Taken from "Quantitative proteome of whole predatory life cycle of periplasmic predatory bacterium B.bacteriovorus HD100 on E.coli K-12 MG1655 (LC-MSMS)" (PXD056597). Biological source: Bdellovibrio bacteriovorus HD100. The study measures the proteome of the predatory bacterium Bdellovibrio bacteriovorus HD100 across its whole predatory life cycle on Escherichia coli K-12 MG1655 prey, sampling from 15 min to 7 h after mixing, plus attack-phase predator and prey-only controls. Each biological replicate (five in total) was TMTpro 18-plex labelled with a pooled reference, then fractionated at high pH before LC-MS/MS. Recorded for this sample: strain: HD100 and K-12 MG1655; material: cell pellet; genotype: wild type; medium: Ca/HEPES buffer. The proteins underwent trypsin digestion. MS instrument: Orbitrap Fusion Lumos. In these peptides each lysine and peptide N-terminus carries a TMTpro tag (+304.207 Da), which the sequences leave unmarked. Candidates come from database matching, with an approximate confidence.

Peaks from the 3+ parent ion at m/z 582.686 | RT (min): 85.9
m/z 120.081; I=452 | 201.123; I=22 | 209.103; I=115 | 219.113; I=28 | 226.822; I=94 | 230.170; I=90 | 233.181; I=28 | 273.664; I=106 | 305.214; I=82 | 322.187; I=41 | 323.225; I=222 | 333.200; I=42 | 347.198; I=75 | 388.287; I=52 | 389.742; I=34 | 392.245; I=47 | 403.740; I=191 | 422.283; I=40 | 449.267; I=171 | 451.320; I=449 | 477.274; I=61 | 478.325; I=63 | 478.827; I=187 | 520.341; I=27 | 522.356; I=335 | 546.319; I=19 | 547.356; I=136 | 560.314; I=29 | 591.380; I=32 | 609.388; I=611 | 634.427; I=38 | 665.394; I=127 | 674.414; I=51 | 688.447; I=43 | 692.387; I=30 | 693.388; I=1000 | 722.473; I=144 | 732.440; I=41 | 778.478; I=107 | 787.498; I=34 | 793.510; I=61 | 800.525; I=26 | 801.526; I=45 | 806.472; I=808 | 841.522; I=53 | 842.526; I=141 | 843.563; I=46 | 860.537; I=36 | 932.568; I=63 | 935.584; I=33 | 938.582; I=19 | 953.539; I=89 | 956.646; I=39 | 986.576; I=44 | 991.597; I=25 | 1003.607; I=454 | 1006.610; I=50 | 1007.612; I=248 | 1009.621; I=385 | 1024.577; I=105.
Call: SGPFIFAISAK
Est. probability: 99%
Molecular formula: C71[13C]14H134N14[15N]4O20; Matched intensity: 57%; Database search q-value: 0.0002; Protein: Putative lysophosphatidic acid acyltransferase (Bd1844, Q6MM04); Neutral mass: 1745.036 Da
Ion assignments:
mz,ion
451.32,y1
522.36,y2
609.39,y3
722.47,y4
793.51,y5
392.25,b1
449.27,b2
546.32,b3
693.39,b4
806.47,b5
953.54,b6
1024.58,b7
591.38,y3-18
665.39,a4
778.48,a5
201.12,int IS
219.11,int FA
120.08,imm. F
305.21,tag ion